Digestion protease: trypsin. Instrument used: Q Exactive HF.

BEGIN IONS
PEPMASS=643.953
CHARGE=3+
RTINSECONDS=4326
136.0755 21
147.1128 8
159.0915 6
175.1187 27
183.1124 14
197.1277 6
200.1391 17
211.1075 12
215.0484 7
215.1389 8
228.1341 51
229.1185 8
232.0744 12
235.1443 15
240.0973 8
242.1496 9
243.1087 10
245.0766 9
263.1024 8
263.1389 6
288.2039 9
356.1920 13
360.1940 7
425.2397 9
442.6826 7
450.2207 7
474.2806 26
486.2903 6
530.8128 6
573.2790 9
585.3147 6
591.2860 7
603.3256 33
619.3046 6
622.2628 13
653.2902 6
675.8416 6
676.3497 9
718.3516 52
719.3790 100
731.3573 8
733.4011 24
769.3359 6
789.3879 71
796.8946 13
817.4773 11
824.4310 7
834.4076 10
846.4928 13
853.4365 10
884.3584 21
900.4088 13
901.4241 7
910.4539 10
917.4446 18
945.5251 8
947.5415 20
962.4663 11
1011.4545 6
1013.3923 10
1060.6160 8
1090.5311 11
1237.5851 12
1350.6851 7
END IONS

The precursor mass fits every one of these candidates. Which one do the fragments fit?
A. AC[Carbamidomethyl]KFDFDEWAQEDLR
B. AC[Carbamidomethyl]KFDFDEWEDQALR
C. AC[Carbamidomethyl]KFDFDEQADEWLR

C; AC[Carbamidomethyl]KFDFDEQADEWLR. Matched b and y ions per candidate: 10 for A, 10 for B and 13 for C.

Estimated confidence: 99%
Marked peaks: 159.09 immonium W | 175.12 y1+ | 232.07 b2+ | 288.20 y2+ | 442.68 b7++ | 450.22 y7-H2O++ | 474.28 y3+ | 585.31 y4-H2O+ | 603.33 y4+ | 622.26 b5+ | 718.35 y5+ | 769.34 b6+ | 789.39 y6+ | 884.36 b7+ | 917.44 y7+ | 1013.39 b8+